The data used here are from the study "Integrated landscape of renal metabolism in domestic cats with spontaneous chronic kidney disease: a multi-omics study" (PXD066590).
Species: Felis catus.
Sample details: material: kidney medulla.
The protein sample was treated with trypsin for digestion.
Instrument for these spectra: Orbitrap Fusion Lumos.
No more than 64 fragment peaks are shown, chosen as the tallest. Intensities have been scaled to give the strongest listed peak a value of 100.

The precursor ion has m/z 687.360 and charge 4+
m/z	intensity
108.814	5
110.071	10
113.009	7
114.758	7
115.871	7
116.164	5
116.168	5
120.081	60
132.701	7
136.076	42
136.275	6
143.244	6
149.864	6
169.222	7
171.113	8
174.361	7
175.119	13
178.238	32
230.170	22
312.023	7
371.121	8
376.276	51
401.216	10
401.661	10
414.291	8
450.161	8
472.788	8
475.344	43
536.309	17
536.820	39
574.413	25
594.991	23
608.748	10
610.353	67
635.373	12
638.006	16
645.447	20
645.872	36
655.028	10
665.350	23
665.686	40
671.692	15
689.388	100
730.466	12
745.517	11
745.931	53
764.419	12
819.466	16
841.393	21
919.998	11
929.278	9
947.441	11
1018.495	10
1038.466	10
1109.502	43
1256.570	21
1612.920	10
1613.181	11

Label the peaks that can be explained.
- y(1), 175.119
- y(3), 401.216
- y(6)^2, 472.788
- y(8)^2, 536.820
- y(9)^2, 610.353
- y(10)^2, 645.872
- y(11)^2, 689.388
- y(12)^2, 745.931
- y(13)^2, 819.466
- b(2), 171.113
- b(9), 1038.466
- b(10), 1109.502
- b(11), 1256.570
- immonium H, 110.071
- immonium F, 120.081
- intact tag, 230.170

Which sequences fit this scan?
VANILHDDC(+57.02)AFLSAFGAVSK(+229.16)PER (confidence 0.99)

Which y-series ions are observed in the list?
y1, y3, y6, y8, y9, y10, y11, y12 and y13.

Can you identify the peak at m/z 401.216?
What appears at m/z 401.216 is y(3), namely the last 3 residues (PER), charge 1+.

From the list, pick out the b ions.
b2, b9, b10 and b11.